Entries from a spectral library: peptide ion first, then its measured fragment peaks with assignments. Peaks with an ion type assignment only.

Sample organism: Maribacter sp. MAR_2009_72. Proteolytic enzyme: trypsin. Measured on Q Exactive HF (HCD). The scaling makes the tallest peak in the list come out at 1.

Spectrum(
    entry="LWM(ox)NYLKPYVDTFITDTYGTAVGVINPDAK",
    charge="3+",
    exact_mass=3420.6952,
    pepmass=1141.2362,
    peak_mz=[430.232, 475.221, 544.273, 657.359, 724.306, 756.424, 813.445, 820.375, 837.399, 912.516, 942.466, 965.496, 983.560, 1084.594, 1123.616, 1286.687, 1304.688, 1324.676, 1405.724, 1520.757, 1621.798, 1687.813, 1800.889, 1883.940, 1884.909],
    ab=[0.748, 0.252, 0.547, 0.458, 0.230, 0.184, 1.000, 0.196, 0.345, 0.622, 0.229, 0.252, 0.352, 0.197, 0.224, 0.213, 0.296, 0.144, 0.155, 0.217, 0.214, 0.205, 0.175, 0.294, 0.164],
    ion=["y4", "int(PYVD)", "y5", "y6", "b5", "y7", "y8", "b6-NH3", "b6", "y9", "b15-H2O^2", "b7", "y10", "y11", "y12-H2O", "y13-H2O", "y13", "b10", "y14", "y15", "y16", "b13", "b14", "b15-H2O", "b15-NH3"]
)
Certainty: very strong, 98%